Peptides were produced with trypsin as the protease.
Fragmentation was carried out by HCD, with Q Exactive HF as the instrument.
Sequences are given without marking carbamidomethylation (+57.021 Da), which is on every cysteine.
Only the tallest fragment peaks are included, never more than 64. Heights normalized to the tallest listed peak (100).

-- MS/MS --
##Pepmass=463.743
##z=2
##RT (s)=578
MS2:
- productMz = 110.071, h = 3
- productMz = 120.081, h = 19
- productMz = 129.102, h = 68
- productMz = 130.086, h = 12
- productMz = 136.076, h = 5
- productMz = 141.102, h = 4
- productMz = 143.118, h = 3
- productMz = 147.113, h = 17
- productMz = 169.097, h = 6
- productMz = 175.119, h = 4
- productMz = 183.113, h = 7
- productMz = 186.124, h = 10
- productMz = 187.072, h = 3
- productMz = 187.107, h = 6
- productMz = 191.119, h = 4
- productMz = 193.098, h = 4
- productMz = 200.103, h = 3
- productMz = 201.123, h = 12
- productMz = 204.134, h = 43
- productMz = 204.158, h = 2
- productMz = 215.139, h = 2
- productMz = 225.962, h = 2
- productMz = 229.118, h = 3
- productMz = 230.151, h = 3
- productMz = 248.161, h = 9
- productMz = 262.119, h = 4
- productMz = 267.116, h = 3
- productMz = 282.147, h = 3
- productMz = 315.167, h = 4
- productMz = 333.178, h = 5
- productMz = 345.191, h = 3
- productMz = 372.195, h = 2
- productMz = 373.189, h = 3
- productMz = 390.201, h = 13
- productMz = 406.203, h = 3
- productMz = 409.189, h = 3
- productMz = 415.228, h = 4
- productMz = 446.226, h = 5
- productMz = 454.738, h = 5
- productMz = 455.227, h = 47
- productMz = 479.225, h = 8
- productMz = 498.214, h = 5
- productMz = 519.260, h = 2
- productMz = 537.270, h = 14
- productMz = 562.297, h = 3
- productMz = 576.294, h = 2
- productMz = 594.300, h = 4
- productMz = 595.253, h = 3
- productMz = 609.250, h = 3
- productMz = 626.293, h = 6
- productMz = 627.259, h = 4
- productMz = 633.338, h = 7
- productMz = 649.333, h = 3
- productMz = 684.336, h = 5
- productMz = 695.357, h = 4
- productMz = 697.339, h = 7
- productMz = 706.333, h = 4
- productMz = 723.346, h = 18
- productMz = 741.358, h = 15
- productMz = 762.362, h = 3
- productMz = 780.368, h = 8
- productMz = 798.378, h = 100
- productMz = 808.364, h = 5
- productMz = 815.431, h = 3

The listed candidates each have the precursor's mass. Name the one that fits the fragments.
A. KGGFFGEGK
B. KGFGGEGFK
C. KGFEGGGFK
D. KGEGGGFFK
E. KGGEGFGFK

Selected: A, KGGFFGEGK. For the b and y ions, the match counts are 12 for A, 6 for B, 6 for C, 6 for D and 6 for E.

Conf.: almost certain, 99%
Fragment assignments: {"798.378": "y8", "129.102": "y1-H2O", "455.227": "prec-NH3²⁺", "204.134": "y2", "120.081": "immonium F", "723.346": "b7", "147.113": "y1", "741.358": "y7", "537.270": "y5", "390.201": "y4", "130.086": "y1-NH3", "186.124": "b2", "780.368": "b8", "169.097": "b2-NH3", "187.107": "y2-NH3", "454.738": "prec-H2O²⁺", "333.178": "y3", "684.336": "y6", "695.357": "a7", "594.300": "b6", "262.119": "internal GGF", "315.167": "y3-H2O", "187.072": "internal GE", "762.362": "b8-H2O", "373.189": "b4-NH3", "409.189": "internal GGFF", "576.294": "b6-H2O", "519.260": "y5-H2O"}